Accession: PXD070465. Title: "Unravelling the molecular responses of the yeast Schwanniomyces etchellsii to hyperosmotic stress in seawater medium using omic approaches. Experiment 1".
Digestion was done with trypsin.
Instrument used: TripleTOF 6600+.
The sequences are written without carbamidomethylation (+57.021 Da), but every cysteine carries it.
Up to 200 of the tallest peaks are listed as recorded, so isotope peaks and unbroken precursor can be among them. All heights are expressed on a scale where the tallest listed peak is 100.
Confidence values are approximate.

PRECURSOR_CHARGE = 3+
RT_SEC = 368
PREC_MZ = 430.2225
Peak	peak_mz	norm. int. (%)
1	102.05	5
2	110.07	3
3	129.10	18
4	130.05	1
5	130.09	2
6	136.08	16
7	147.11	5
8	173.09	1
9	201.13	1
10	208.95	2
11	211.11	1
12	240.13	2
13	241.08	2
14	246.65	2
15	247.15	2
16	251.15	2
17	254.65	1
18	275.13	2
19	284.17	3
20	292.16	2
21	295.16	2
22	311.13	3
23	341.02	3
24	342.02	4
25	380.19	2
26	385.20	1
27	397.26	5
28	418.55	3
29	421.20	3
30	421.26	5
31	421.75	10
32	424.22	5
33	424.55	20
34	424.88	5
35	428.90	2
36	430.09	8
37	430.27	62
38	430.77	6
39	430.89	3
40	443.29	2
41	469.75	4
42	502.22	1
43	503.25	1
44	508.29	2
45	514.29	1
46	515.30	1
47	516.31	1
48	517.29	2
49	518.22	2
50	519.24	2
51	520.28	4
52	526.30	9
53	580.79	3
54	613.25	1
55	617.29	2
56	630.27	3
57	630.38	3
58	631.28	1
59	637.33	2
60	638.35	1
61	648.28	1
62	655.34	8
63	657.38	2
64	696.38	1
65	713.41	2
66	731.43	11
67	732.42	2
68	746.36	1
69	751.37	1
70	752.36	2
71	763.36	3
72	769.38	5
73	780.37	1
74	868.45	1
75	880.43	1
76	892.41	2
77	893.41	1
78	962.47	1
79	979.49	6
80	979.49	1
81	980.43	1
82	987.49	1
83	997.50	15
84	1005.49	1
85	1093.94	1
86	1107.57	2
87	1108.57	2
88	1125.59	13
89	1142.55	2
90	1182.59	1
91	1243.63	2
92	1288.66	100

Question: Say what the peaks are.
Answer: 147.11 = y1 +K, 284.17 = y2 +H, 397.26 = y3 +L, 526.30 = y4 +E, 655.34 = y5 +E, 769.38 = y6 +N, 385.20 = y6^2+, 868.45 = y7 +V, 997.50 = y8 +E, 1125.59 = y9 +K, 292.16 = b2 +YK, 421.20 = b3 +E, 211.11 = b3^2+, 520.28 = b4 +V, 763.36 = b6 +NE, 892.41 = b7 +E, 1005.49 = b8 +L, 503.25 = b8^2+, 1142.55 = b9 +H, 129.10 = y1-18, 130.09 = y1-17, 508.29 = y4-18, 254.65 = y4-18^2+, 637.33 = y5-18, 751.37 = y6-18, 752.36 = y6-17, 979.49 = y8-18, 1107.57 = y9-18, 275.13 = b2-17, 617.29 = b5-17, 987.49 = b8-18, 424.22 = prec-18^3+, 424.55 = prec-17^3+, 1288.66 = prec, 251.15 = int(LH), 380.19 = int(ELH), 102.05 = Imm-E, 110.07 = Imm-H, 136.08 = Imm-Y, 424.88 = prec-17^3+ 13C, 893.41 = b7 13C

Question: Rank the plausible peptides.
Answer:
* YKEVNEELHK (0.99)

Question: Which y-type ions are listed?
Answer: y1, y2, y3, y4, y5, y6, y7, y8 and y9.